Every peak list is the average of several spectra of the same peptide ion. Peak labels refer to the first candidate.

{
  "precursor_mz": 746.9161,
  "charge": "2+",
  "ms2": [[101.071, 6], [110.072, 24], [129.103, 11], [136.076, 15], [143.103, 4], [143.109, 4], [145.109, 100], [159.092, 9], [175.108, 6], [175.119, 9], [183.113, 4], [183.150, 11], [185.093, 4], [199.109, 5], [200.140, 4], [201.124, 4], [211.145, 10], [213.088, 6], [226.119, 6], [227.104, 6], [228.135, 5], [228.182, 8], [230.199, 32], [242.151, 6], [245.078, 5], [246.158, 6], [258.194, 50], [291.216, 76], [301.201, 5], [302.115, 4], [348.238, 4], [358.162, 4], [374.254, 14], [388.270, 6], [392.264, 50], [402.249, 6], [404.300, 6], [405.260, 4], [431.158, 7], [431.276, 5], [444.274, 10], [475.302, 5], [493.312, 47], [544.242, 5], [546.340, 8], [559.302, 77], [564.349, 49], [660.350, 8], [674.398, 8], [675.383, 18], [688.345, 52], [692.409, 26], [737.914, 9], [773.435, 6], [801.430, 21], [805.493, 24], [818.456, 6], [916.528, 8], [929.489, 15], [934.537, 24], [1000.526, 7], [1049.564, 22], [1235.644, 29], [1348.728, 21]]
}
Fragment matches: 145.109 (whole tag), 559.302 (b(3)), 291.216 (y(1)), 688.345 (b(4)), 258.194 (b(1)), 392.264 (y(2)), 564.349 (y(4)), 493.312 (y(3)), 230.199 (a(1)), 1235.644 (y(9)), 692.409 (y(5)), 934.537 (y(7)), 805.493 (y(6)), 1049.564 (y(8)), 801.430 (b(5)), 675.383 (y(5)-NH3), 929.489 (b(6)), 374.254 (y(2)-H2O), 444.274 (b(2)), 737.914 (prec-H2O++), 159.092 (immonium W), 660.350 (a(4)), 674.398 (y(5)-H2O), 546.340 (y(4)-H2O), 916.528 (y(7)-H2O), 1000.526 (b(7)), 431.158 (internal WDE), 773.435 (a(5)), 101.071 (immonium Q), 242.151 (internal LQ), 245.078 (internal DE), 475.302 (y(3)-H2O), 544.242 (internal WDEL), 302.115 (internal WD), 358.162 (internal DEL)
Candidate: (itraq4)-LWDELQATTK(itraq4), secure, 99%
Modified residues: an iTRAQ 4-plex tag on the N-terminus and an iTRAQ 4-plex tag on K10 | Elemental formula: C62[13C]6H109N15[15N]2O20 | Matched intensity: 80% | Stretches of unproven order: none

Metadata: Sample organism: Plasmodium falciparum. The fragmentation method was HCD.